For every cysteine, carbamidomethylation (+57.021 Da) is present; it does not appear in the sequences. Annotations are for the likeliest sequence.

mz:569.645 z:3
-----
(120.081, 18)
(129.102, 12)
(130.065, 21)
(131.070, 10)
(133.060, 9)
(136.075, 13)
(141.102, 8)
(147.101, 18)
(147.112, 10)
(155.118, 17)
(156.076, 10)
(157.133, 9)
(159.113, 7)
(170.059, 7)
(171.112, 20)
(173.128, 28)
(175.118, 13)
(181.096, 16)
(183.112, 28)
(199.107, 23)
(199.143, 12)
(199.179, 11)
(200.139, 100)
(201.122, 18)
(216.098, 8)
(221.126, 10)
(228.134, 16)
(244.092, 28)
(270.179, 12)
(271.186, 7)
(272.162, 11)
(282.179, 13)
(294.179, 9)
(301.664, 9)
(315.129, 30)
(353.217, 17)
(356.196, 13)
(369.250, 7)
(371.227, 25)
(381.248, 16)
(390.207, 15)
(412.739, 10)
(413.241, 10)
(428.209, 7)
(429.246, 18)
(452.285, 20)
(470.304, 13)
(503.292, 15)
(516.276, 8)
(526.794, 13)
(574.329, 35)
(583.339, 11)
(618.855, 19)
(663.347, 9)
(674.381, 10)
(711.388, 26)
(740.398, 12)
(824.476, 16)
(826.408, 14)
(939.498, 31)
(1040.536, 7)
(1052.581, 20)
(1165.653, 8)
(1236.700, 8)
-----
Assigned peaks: y1 at 175.118; y4 at 390.207; y5 at 503.292; y6 at 574.329; y7 at 711.388; y7(2+) at 356.196; y8 at 824.476; y8(2+) at 412.739; y9 at 939.498; y10 at 1052.581; y10(2+) at 526.794; y11(2+) at 583.339; y12 at 1236.700; y12(2+) at 618.855; y14(2+) at 740.398; b2 at 228.134; a2 at 200.139; internal-GSA at 216.098; internal-N(+0.98)QA at 315.129; internal-ALLD at 413.241; internal-LN(+0.98)QA at 428.209
Sequences that fit:
1. NLN(+0.98)QALLDLHALGSAR	0.75
2. NLNQ(+0.98)ALLDLHALGSAR	0.20
Precursor neutral mass: 1705.913 Da

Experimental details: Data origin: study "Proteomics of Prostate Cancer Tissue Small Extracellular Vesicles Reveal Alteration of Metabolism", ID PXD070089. The sample was sourced from Mus musculus. Sample details: material: prostate tissue small extracellular vesicles; extract: ultracentrifugation with iodixanol density cushion. Enzyme used for proteolysis: trypsin. Fragmentation by HCD; spectra measured on Q Exactive HF.